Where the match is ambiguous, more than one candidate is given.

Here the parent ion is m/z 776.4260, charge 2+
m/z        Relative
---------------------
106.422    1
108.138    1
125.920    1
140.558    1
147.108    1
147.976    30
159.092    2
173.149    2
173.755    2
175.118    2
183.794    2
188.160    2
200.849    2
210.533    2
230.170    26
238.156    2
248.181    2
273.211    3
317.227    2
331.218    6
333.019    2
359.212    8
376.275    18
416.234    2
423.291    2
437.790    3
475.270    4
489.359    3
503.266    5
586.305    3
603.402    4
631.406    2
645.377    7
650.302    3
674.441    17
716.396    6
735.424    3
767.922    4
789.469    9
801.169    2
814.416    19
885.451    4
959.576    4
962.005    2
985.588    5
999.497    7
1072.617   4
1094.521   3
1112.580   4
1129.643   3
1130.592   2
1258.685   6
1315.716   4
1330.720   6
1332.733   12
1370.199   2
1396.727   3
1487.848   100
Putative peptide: (+229.16)-EGSM(+15.99)IDANLK(+229.16)
Match confidence: 0.99
Molecular formula: C60[13C]8H116N14[15N]2O22S
Calculated mass: 1550.8380 Da
Backbone bonds with an ion: 9 of 9
Source protein: Conserved oligomeric Golgi complex subunit 4 (COG4, A0A8C0REW2)
Residues: 180-189
Precursor neutral mass: 1550.837 Da
Order taken from the database: none
Assigned peaks: 230.170 -> whole tag; 331.218 -> a(1); 359.212 -> b(1); 376.275 -> y(1); 416.234 -> b(2); 475.270 -> a(3); 489.359 -> y(2); 503.266 -> b(3); 586.305 -> b(4)-CH4SO; 603.402 -> y(3); 650.302 -> b(4); 674.441 -> y(4); 789.469 -> y(5); 814.416 -> b(6)-CH4SO; 885.451 -> b(7)-CH4SO; 985.588 -> y(7)-CH4SO; 999.497 -> b(8)-CH4SO; 1072.617 -> y(8)-CH4SO; 1112.580 -> b(9)-CH4SO; 1129.643 -> y(9)-CH4SO

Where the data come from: Source organism: Canis lupus familiaris. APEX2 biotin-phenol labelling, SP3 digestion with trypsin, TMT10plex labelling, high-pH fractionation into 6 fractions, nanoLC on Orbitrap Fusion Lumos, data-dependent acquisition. Conditions of this sample: strain: MDCK-II. Digestion enzyme: trypsin. For these measurements the instrument was Orbitrap Fusion Lumos.